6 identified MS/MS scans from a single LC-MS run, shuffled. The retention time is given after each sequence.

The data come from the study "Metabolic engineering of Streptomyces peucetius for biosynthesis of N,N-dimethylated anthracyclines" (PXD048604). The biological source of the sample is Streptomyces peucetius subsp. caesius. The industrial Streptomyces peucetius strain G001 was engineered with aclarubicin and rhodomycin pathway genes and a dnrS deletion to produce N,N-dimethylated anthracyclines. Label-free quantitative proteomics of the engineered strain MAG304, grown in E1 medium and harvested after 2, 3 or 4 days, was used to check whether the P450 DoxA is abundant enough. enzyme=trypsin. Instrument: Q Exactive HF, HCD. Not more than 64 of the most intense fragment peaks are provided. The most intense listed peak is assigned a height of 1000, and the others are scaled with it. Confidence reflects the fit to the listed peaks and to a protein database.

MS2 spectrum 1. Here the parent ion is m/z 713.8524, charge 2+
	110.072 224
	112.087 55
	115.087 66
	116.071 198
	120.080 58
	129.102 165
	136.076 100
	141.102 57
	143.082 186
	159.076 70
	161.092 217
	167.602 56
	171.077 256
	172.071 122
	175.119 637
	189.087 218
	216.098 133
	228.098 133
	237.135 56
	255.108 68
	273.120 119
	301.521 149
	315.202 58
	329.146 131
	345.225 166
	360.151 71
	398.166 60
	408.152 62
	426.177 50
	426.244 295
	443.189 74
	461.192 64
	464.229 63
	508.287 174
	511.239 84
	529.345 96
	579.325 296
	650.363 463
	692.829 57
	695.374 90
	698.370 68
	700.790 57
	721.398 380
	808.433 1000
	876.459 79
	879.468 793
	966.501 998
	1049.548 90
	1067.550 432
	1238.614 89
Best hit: STGNTSASAAAYAVR (confident, 99%)
Peaks accounted for:
112.087: immonium R-17
115.087: int AA-28
136.076: immonium Y
143.082: int AA
159.076: int TG
161.092: a2
171.077: b2-18
172.071: int GN
175.119: y1
189.087: b2
216.098: int NT
228.098: b3-18
255.108: int TGN-18
273.120: int TGN
345.225: y3
360.151: b4
443.189: b5-18
508.287: y4
579.325: y5
650.363: y6
721.398: y7
808.433: y8
879.468: y9
966.501: y10
1067.550: y11
1238.614: y13
RT: 26.5 min

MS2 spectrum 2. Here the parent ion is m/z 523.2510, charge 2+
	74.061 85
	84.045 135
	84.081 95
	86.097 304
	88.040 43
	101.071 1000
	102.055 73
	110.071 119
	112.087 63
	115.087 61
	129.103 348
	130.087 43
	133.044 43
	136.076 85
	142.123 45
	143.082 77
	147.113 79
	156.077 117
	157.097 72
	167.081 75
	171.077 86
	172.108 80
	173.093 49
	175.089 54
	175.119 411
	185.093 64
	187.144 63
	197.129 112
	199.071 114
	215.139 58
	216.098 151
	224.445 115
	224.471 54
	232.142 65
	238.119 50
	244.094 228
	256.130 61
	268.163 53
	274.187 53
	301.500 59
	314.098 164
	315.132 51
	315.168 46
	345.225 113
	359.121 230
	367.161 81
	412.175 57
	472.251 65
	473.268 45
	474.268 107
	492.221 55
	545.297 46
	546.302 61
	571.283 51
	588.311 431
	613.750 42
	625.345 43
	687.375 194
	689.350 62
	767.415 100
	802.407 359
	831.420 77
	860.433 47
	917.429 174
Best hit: [Carbamidomethyl]-ADDVNEAVR (probable, 85%)
Peaks accounted for:
84.045: immonium E-18
88.040: immonium D
101.071: a1
102.055: immonium E
112.087: immonium R-17
175.119: y1
216.098: a2
244.094: b2
274.187: y2
315.132: int NEA
345.225: y3
359.121: b3
474.268: y4
571.283: y5-17
588.311: y5
687.375: y6
802.407: y7
917.429: y8
RT: 19.7 min

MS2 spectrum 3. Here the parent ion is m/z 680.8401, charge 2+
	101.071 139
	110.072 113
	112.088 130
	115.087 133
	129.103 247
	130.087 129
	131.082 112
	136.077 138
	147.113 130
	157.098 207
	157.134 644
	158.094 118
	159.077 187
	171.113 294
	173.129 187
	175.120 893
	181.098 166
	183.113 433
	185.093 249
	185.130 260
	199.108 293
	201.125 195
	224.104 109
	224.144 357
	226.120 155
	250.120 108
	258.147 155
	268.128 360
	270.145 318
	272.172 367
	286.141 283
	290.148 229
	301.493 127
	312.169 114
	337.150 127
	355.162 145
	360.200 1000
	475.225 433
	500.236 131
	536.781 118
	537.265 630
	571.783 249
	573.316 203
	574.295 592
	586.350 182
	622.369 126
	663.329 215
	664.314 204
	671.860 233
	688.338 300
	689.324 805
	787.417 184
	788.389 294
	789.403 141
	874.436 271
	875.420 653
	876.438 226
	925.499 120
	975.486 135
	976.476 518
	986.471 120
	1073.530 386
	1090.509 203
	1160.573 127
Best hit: LSSPTSVDVN[Deamidated]GQR (confident, 99%)
Peaks accounted for:
101.071: immonium Q
112.088: immonium R-17
157.098: int SP-28
158.094: y1-17
171.113: int PT-28
173.129: a2
175.120: y1
181.098: int PT-18
183.113: b2-18
185.093: int SP
199.108: int PT
201.125: b2
268.128: int SPT-18
270.145: b3-18
286.141: int SPT
360.200: y3
475.225: y4
500.236: int PTSVD
537.265: y10(2+)
571.783: y11-18(2+)
574.295: y5
689.324: y6
788.389: y7
875.420: y8
976.476: y9
1073.530: y10
1160.573: y11
RT: 28.0 min

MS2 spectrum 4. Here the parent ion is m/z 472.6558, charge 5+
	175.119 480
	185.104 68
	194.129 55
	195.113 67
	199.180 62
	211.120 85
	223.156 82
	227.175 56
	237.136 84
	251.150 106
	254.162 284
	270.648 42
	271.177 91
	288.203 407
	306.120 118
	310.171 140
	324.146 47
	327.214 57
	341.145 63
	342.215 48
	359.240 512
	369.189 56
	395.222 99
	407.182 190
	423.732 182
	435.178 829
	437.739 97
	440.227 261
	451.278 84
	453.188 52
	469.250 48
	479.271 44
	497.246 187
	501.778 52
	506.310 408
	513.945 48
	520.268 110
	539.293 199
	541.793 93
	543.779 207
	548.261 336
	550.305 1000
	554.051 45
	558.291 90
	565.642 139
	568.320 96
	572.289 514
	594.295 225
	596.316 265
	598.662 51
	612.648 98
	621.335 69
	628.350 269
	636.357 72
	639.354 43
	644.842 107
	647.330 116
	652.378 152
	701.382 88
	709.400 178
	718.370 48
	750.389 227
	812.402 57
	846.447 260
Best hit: EWHLVARPN[Deamidated]GVPRPQDFALR (probable, 95%)
Peaks accounted for:
175.119: y1
223.156: int HL-28
251.150: int HL
254.162: int RP
271.177: y2-17
288.203: y2
324.146: int WH
327.214: int VAR
341.145: int PQD
342.215: y3-17
359.240: y3
369.189: int RPN[Deamidated]
423.732: y7(2+)
435.178: b3-18
437.739: b7-18(2+)
440.227: int ARPN[Deamidated]
453.188: b3
469.250: precursor-17(5+)
479.271: int PRPQ
497.246: int RPQD
501.778: y8(2+)
506.310: y4
541.793: y9-17(2+)
543.779: b9-18(2+)
548.261: b4-18
550.305: y9(2+)
565.642: y15(3+)
572.289: b10-18(2+)
598.662: y16(3+)
621.335: y5
628.350: y11(2+)
636.357: y17(3+)
647.330: b5-18
718.370: b6-18
846.447: y7
RT: 48.9 min

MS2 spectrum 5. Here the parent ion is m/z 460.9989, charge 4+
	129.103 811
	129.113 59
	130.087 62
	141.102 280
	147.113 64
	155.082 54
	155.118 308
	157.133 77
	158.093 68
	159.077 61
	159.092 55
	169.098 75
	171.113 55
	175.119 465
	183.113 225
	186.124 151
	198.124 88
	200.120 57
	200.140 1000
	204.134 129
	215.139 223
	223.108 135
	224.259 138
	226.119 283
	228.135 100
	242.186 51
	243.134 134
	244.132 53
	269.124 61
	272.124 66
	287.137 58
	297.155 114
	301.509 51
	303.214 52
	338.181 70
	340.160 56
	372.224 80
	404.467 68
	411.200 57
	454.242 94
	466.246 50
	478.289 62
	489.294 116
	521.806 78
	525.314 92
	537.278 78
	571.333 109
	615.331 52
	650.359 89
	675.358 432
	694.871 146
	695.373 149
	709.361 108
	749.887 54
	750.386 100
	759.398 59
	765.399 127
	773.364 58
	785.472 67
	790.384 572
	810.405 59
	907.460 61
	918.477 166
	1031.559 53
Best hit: NIPQANTALKN[Deamidated]GEWKR (confident, 99%)
Peaks accounted for:
129.113: immonium R
158.093: y1-17
159.092: immonium W
175.119: y1
200.140: a2
228.135: b2
269.124: int ANT-18
287.137: int ANT
297.155: int PQA
303.214: y2
338.181: y5(2+)
411.200: int PQAN
489.294: y3
675.358: y5
694.871: y12(2+)
695.373: y12(2+) isotope
749.887: y13-18(2+)
750.386: y13-17(2+)
773.364: y6-17
790.384: y6
810.405: b8
918.477: y7
1031.559: y8
RT: 30.9 min

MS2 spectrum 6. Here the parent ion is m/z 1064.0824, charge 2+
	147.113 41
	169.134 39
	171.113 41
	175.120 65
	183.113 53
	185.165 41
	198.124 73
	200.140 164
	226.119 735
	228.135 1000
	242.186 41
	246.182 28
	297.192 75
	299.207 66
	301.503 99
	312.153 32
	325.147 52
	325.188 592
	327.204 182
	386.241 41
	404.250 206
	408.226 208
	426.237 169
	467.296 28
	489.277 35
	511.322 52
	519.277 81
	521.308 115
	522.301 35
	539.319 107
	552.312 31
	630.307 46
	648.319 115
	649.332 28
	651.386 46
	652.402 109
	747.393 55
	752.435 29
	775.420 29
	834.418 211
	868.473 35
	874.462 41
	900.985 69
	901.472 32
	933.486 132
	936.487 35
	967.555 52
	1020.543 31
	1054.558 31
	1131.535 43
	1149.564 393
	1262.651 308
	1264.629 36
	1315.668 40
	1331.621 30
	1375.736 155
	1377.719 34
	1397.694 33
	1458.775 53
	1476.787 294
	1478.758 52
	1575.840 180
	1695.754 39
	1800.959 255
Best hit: [Carbamidomethyl]-LGVPQVTLLSEVSVEDGTVK (probable, 85%)
Peaks accounted for:
147.113: y1
171.113: b1
198.124: int PQ-28
200.140: a2
226.119: int PQ
228.135: b2
246.182: y2
299.207: a3
325.188: int VPQ
327.204: b3
386.241: y4-18
404.250: y4
426.237: int PQVT
519.277: y5
539.319: int PQVTL
552.312: b5
630.307: y6-18
648.319: y6
651.386: b6
652.402: int PQVTLL
747.393: y7
752.435: b7
834.418: y8
900.985: y17(2+)
933.486: y9
1149.564: y11
1262.651: y12
1375.736: y13
1458.775: y14-18
1476.787: y14
1575.840: y15
1800.959: y17
RT: 62.5 min